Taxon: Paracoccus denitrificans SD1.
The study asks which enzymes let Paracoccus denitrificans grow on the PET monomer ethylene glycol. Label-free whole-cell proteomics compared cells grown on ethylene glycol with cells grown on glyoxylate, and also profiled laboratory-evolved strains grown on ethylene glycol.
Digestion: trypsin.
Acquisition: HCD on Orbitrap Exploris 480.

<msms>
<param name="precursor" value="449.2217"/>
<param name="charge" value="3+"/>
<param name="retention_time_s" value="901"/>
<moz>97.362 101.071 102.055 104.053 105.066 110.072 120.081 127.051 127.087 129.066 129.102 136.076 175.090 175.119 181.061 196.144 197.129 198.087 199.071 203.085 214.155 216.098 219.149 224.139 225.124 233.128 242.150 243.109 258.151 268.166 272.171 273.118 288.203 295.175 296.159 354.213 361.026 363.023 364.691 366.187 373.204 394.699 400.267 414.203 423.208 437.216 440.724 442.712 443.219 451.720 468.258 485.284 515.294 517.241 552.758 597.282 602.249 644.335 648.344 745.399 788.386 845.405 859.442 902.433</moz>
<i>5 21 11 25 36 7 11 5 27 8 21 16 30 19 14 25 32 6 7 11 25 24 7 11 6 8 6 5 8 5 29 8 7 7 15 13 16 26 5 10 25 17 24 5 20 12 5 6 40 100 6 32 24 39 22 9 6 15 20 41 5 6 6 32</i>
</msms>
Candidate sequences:
* QLAMGGGSEDKPR | secure
Mass error: -1.7 ppm
Explained intensity: 55%
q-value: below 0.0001
Species: Paracoccus denitrificans
Observed mass: 1344.643 Da
Fragment assignments:
| m/z | ion |
|---|---|
| 175.12 | y1 |
| 272.17 | y2 |
| 400.27 | y3 |
| 515.29 | y4 |
| 258.15 | y4²⁺ |
| 644.34 | y5 |
| 366.19 | y6²⁺ |
| 788.39 | y7 |
| 394.70 | y7²⁺ |
| 845.41 | y8 |
| 423.21 | y8²⁺ |
| 902.43 | y9 |
| 451.72 | y9²⁺ |
| 517.24 | y10²⁺ |
| 552.76 | y11²⁺ |
| 242.15 | b2 |
| 414.20 | y8-H2O²⁺ |
| 442.71 | y9-H2O²⁺ |
| 224.14 | b2-H2O |
| 225.12 | b2-NH3 |
| 295.18 | b3-H2O |
| 296.16 | b3-NH3 |
| 597.28 | b7-H2O |
| 101.07 | a1 |
| 214.16 | a2 |
| 443.22 | parent-H2O³⁺ |
| 175.09 | internal-AM-CO |
| 203.09 | internal-AM |
| 102.06 | imm E |
| 104.05 | imm M |